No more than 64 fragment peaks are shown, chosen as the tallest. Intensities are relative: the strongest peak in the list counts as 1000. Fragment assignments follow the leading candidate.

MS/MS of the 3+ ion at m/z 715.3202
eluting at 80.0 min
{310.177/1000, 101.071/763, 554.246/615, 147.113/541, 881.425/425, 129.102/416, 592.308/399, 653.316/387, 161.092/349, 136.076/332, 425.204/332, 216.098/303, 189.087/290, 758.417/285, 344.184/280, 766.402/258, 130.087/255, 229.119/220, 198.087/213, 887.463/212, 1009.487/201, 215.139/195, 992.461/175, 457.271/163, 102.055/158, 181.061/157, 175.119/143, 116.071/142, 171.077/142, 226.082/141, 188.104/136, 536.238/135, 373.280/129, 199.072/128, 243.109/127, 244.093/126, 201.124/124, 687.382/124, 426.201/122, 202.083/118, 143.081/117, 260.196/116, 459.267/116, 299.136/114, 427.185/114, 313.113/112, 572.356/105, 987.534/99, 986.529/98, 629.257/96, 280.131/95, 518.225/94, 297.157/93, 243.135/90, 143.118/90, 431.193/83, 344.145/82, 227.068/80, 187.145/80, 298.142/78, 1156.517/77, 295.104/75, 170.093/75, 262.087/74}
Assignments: 147.113 is y(1), 310.177 is y(2), 425.204 is y(3), 554.246 is y(4), 653.316 is y(5), 766.402 is y(6), 881.425 is y(7), 1009.487 is y(8), 1156.517 is y(9), 189.087 is b(2), 431.193 is b(4), 518.225 is b(5), 129.102 is y(1)-H2O, 130.087 is y(1)-NH3, 536.238 is y(4)-H2O, 992.461 is y(8)-NH3, 171.077 is b(2)-H2O, 299.136 is b(3)-H2O, 629.257 is b(6)-H2O, 161.092 is a(2), 188.104 is int. SQ-CO, 198.087 is int. SQ-H2O, 201.124 is int. DL-CO, 202.083 is int. NS, 215.139 is int. EL-CO, 216.098 is int. SQ, 229.119 is int. DL, 243.109 is int. QN, 243.135 is int. EL, 244.093 is int. QD, 262.087 is int. NM[Oxidation], 344.145 is int. VED, 101.071 is immonium Q, 102.055 is immonium E, 136.076 is immonium Y
Proposed peptide: TSQNSELNNM[Oxidation]QDLVEDYK
Est. probability: 0.99
Other candidates: none in contention
Molecular formula: C87H138N24O37S; Calculated monoisotopic mass: 2142.9375 Da; Matched intensity: 70%; Cleavages seen: 12 of 17; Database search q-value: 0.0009

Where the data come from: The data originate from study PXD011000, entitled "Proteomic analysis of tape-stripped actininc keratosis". The sample was sourced from Homo sapiens. Sample details: material: skin stratum corneum (tape strip); clinical group: normal skin. The enzyme used for digestion was trypsin. Instrument used: Q Exactive. Fragmentation used: HCD.